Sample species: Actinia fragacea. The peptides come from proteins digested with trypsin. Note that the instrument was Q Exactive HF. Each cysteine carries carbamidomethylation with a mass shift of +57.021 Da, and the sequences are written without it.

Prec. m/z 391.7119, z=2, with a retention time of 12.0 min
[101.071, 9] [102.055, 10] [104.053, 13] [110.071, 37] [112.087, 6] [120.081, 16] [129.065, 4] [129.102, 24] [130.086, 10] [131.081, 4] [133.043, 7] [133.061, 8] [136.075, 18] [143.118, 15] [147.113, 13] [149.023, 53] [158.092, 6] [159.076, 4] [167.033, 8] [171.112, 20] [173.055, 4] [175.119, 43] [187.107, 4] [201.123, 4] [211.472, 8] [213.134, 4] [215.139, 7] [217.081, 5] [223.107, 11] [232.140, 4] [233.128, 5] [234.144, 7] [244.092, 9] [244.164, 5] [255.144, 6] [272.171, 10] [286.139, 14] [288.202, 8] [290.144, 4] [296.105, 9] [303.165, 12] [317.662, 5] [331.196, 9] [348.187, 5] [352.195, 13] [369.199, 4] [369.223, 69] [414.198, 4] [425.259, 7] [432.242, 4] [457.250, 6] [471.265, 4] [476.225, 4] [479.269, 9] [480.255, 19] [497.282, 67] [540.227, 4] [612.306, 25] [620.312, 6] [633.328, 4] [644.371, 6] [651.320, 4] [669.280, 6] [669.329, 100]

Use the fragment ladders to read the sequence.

With m/z 391.7119 and charge 2+, the precursor has a neutral mass of 781.409 Da.

y series | from C-terminus | start H2O + H+ (19.018):
y1 175.119: +156.101 = R
y2 272.171: +97.052 = P
y3 369.223: +97.052 = P
y4 497.282: +128.059 = Q
y5 612.306: +115.024 = D
y6 669.329: +57.023 = G
MH+ exceeds the last y ion by 113.09, corresponding to L/I

b ions in order from the N-terminus, measured from a proton (1.007):
b2 171.112: +170.105 = possibly A + V, or G + L/I (order not shown)
b3 286.139: +115.027 = D
b4 414.198: +128.059 = Q
Whole peptide (MH+, less water) minus the last b ion: 350.21 = residues left unassigned

Spectrum assigned to LGDQPPR (calc. 781.408 Da). These steps cannot tell L from I.

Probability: 0.99
Explained peaks:
Imm-Q 101.071
Imm-R-NH3 112.087
a2 143.118
y1-NH3 158.092
b2 171.112
internal GD 173.055
y1 175.119
internal DQ 244.092
y2-NH3 255.144
y2 272.171
b3 286.139
y3-NH3 352.195
y3 369.223
b4 414.198
y4-H2O 479.269
y4-NH3 480.255
y4 497.282
y5 612.306
y6-H2O 651.320
y6 669.329